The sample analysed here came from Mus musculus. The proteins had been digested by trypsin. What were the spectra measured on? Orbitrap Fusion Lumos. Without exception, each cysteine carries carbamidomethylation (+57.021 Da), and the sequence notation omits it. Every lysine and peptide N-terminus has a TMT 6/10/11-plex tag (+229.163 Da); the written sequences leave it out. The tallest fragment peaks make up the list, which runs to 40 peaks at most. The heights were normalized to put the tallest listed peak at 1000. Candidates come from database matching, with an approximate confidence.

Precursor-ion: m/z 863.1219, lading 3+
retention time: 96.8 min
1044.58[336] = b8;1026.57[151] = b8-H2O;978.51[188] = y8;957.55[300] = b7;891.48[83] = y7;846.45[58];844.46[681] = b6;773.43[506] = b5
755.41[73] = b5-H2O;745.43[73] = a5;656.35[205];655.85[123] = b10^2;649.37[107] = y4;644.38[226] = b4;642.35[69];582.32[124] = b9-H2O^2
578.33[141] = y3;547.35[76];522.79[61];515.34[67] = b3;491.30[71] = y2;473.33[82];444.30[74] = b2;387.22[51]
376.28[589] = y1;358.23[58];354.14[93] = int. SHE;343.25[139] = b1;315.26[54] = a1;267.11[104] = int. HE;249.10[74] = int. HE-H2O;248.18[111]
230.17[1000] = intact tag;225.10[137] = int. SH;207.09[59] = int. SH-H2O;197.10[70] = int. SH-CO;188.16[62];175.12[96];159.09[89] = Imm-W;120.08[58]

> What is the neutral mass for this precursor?
(m/z − 1.00728) × 3 = 2586.344 Da.

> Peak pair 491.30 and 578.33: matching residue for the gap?
Here the gap is 87.03, a match for serine (S) with its residue mass of 87.03.

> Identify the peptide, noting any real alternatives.
  ITAEEAISHEWISGNAASDK (confidence 0.99)

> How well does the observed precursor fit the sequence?
m/z calculated: 863.1183. Resulting error: +4.1 ppm.

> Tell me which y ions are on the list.
y1, y2, y3, y4, y7 and y8.

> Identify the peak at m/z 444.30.
The identity of the m/z 444.30 peak is b2: the first 2 residues (IT), charge 1+.